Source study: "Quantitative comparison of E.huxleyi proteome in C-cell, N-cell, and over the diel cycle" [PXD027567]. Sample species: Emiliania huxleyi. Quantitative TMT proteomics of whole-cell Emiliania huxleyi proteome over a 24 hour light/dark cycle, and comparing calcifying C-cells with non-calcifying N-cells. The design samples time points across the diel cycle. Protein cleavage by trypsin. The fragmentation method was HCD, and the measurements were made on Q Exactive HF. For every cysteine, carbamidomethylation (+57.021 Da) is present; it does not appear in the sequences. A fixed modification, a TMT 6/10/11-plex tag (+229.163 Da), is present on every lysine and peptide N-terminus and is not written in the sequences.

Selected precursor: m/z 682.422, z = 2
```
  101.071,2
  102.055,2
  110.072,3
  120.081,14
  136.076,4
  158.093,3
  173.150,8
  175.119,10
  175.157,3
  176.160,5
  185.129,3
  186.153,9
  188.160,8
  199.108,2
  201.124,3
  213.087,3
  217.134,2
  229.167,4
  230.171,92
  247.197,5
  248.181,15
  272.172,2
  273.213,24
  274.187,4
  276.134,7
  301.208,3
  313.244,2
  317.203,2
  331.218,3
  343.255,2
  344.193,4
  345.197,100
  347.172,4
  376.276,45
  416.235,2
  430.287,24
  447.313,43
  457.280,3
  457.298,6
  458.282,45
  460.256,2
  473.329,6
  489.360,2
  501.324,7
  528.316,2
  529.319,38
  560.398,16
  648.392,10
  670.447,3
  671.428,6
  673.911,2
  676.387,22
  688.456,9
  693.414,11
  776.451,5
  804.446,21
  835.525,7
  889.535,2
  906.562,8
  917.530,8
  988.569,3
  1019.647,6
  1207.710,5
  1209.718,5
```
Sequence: DIAFQIAK [almost certain, 99%]
Chemical formula: C58[13C]8H108N12[15N]2O16; Cleavages seen: 7 of 7; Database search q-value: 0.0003; Observed mass: 1362.829 Da; Stretches of unproven order: none
Fragment matches: 376.276 -> y1; 447.313 -> y2; 560.398 -> y3; 688.456 -> y4; 835.525 -> y5; 906.562 -> y6; 1019.647 -> y7; 345.197 -> b1; 458.282 -> b2; 529.319 -> b3; 676.387 -> b4; 804.446 -> b5; 917.530 -> b6; 988.569 -> b7; 670.447 -> y4-H2O; 671.428 -> y4-NH3; 889.535 -> y6-NH3; 317.203 -> a1; 430.287 -> a2; 501.324 -> a3; 648.392 -> a4; 776.451 -> a5; 673.911 -> precursor-NH3^2; 185.129 -> int(IA); 276.134 -> int(FQ); 347.172 -> int(AFQ); 460.256 -> int(IAFQ); 101.071 -> Imm-Q; 120.081 -> Imm-F; 230.171 -> whole tag